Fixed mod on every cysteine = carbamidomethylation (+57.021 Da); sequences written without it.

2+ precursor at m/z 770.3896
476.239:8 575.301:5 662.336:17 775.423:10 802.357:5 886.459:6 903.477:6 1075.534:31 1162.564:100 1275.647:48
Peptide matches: {"TYISGDQLSVDDVK": "very likely"}
Molecular formula: C66H106N16O26 | Monoisotopic mass: 1538.7464 Da | Mass error: +11.8 ppm | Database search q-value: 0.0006 | Stretches of unproven order: T1-Y2, G5-D6, D11-K14
Explained peaks: y4 = 476.239 | y5 = 575.301 | y6 = 662.336 | y7 = 775.423 | y8-17 = 886.459 | y8 = 903.477 | y10 = 1075.534 | y11 = 1162.564 | y12 = 1275.647

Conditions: Derived from Arabidopsis thaliana. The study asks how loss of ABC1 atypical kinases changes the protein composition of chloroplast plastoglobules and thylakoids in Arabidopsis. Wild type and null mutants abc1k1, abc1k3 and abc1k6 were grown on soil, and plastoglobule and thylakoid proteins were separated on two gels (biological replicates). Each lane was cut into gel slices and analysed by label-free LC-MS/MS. Experimental condition: strain: Col-0; time: 2.5 weeks growth; medium: soil, 16 hour photoperiod. Digest: trypsin. Instrument for these spectra: Q Exactive.